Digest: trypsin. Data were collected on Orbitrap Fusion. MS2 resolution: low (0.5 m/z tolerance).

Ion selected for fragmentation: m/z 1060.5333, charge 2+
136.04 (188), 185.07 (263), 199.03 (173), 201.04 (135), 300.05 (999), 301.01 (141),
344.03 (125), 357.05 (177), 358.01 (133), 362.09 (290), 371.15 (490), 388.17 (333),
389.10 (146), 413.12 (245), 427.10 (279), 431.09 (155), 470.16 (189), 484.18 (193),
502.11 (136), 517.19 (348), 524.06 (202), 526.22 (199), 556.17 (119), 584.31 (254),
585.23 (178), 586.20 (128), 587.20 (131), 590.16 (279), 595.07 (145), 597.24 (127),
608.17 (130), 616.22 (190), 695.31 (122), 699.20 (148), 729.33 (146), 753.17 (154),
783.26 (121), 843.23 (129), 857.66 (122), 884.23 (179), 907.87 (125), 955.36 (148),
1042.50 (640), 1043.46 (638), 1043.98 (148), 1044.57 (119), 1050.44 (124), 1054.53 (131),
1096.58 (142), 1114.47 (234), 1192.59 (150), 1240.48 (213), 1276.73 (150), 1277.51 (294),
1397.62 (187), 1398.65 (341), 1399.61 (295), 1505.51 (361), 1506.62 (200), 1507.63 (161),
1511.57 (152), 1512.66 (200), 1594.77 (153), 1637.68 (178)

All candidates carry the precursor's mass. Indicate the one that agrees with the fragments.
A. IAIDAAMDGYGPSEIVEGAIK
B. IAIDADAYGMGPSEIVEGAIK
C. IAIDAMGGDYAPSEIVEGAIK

C. The counts of b and y ions that match are 9 for A, 8 for B and 11 for C.

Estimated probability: 0.99
Assignments:
m/z 136.04: Imm-Y
m/z 185.07: b2
m/z 371.15: y4-NH3
m/z 388.17: y4
m/z 413.12: b4
m/z 484.18: b5
m/z 517.19: y5
m/z 587.20: a6
m/z 597.24: b6-H2O
m/z 616.22: y6
m/z 729.33: y7 or b8
m/z 1042.50: y10
m/z 1050.44: a11
m/z 1276.73: y12
m/z 1505.51: y15
m/z 1506.62: y15 iso1